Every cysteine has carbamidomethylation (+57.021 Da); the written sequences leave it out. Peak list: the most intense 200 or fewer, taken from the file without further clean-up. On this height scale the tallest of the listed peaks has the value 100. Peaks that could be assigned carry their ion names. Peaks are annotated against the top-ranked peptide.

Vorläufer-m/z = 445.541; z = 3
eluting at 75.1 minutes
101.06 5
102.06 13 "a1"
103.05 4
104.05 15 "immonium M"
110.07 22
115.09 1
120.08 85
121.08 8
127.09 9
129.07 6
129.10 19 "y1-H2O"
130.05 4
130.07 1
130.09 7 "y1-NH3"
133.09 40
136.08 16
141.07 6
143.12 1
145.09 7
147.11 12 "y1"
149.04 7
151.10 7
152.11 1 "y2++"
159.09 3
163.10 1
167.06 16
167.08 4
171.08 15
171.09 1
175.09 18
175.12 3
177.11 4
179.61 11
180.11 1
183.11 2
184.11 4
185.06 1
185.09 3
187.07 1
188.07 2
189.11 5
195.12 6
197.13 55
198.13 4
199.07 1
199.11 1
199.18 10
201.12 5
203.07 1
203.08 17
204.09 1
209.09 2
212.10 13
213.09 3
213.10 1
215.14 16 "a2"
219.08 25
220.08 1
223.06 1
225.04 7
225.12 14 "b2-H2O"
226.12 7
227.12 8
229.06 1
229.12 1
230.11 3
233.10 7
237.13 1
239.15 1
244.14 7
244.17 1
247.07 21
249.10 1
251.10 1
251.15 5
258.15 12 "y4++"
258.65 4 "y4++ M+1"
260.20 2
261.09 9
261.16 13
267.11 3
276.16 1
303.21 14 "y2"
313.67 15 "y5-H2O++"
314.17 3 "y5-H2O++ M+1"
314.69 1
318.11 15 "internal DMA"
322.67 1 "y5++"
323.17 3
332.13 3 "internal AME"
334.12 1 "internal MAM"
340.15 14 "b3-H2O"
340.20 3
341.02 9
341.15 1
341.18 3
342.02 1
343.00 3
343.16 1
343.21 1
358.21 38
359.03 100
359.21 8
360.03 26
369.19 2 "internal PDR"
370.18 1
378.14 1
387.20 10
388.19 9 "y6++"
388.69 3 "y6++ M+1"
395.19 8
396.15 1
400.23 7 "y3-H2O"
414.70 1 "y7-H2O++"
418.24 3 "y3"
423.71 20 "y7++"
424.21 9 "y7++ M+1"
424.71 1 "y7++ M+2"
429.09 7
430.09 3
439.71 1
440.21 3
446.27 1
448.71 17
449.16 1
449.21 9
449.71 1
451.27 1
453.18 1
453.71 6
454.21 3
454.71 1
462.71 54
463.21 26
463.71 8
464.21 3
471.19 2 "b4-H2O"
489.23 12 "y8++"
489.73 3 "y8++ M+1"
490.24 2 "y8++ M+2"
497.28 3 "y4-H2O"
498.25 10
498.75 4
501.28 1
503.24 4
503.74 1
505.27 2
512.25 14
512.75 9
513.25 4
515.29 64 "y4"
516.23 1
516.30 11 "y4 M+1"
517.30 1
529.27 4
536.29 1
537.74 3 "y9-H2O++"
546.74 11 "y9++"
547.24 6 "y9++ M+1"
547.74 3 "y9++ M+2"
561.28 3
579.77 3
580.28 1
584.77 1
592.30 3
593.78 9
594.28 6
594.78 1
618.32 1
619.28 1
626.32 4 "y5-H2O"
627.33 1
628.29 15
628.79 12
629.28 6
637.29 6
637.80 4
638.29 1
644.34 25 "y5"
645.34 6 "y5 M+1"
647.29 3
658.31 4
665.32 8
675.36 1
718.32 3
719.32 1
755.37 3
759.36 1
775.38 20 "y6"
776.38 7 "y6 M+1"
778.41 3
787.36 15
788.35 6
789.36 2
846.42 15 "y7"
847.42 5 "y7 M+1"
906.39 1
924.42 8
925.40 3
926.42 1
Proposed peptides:
  ELDMAMEPDRK (confidence 99%)
Modified residues: none
Elemental formula: C54H91N15O20S2
Protein match: Catenin beta-1 (CTNNB1, P35222)
Protein positions: 9-19
Taxon: Homo sapiens
Precursor neutral mass: 1333.601 Da

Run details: The sample originates from Homo sapiens. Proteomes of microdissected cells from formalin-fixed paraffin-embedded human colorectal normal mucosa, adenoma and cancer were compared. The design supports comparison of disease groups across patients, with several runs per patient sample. Conditions of this sample: material: colorectal tissue, microdissected cells (FFPE); clinical group: cancer. MS2 fragmentation method: HCD.